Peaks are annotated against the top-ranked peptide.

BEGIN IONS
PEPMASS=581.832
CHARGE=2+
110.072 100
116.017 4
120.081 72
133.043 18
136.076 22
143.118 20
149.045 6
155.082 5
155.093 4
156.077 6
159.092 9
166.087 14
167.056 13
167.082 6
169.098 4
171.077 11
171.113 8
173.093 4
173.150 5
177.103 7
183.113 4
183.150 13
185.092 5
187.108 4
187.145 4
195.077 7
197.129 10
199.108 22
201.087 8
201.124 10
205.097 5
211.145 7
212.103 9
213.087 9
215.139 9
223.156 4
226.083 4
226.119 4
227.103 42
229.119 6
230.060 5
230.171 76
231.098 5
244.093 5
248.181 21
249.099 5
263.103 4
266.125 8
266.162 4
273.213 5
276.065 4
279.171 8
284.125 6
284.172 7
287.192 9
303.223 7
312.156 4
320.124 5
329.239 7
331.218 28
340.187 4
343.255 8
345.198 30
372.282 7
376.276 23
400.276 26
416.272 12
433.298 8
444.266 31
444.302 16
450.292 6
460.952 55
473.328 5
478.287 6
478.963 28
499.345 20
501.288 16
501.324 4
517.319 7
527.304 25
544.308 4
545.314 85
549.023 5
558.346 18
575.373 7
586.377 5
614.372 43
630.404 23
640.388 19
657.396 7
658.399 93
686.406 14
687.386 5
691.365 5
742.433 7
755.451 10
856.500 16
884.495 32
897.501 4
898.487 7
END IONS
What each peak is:
120.081: Imm-F
166.087: y1
230.171: cleaved tag
279.171: y2
340.187: int. LPE
345.198: b1
416.272: a2
444.266: b2
517.319: a3
527.304: b3-H2O
545.314: b3
630.404: a4
640.388: b4-H2O
658.399: b4
755.451: b5
856.500: a6
884.495: b6
Top hit: [TMT6plex]-N[Deamidated]VTLPEIF
Estimated confidence: 99%
Calculated monoisotopic mass: 1161.6484 Da | Intensity explained: 37% | Cleavages seen: 7 of 7 | Source protein: Polypeptide N-acetylgalactosaminyltransferase 1 (Galnt1, O08912) | Protein's organism: Mus musculus

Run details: The sample material stems from Mus musculus. Sample conditions: strain: C57BL/6J; material: pancreatic islets.